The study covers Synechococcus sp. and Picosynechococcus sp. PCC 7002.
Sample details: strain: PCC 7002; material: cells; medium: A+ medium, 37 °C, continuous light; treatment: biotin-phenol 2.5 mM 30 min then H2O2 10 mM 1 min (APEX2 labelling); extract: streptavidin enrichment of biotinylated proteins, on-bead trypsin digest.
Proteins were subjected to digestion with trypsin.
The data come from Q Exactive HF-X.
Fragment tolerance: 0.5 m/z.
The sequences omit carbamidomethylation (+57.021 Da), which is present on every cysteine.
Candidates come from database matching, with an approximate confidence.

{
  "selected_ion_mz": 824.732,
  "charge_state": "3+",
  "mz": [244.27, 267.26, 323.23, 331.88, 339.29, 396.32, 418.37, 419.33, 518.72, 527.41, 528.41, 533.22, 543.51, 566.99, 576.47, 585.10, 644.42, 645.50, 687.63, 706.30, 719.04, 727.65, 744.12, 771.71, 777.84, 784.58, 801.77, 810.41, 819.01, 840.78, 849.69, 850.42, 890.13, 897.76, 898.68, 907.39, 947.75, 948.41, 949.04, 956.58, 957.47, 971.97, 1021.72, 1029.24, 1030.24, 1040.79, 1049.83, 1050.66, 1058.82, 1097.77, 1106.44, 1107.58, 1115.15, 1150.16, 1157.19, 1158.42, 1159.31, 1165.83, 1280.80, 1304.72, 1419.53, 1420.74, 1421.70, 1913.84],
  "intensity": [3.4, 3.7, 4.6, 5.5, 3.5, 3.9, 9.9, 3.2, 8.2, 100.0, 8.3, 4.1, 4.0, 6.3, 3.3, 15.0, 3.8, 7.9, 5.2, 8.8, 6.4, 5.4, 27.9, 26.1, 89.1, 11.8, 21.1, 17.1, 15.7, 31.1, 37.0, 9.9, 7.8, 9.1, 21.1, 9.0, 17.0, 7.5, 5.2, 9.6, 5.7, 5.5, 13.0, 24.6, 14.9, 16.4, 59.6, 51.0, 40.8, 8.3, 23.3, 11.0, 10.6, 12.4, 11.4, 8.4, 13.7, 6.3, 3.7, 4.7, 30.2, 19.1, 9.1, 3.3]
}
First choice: AATLGFVDLMREDYVEEDRSR
Posterior probability: 0.99
Chemical formula: C105H166N30O37S; Theoretical neutral mass: 2471.1751 Da; Explained intensity: 55%; Bond coverage: 12 of 20; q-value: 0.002; From protein: Ribulose bisphosphate carboxylase large chain (cbbL, Q44176); Residues: 335-355; Stretches of unproven order: G5-F6, L9-M10, R11-E12, Y14-E16, R19-R21
Marked peaks:
ion	m/z
y8^2	527.41
y19^3	777.84
y17-H2O^2 or y17-NH3^2	1049.83
y17^2	1058.82
y13^2	849.69
b13	1419.53
y18^3	744.12
y19-H2O^3 or y19-NH3^3	771.71
y15-H2O^2 or y15-NH3^2	947.75
precursor-H2O^3	819.01
y9^2	585.10
y18^2	1115.15
y3	418.37
y15^2	956.58
y14^2	907.39
y17^3	706.30
y19^2	1165.83
y13^3	566.99
y5^2	331.88
y11^2	727.65
b12	1304.72
y4	533.22
y4^2	267.26
b4-H2O	339.29
y3 13C	419.33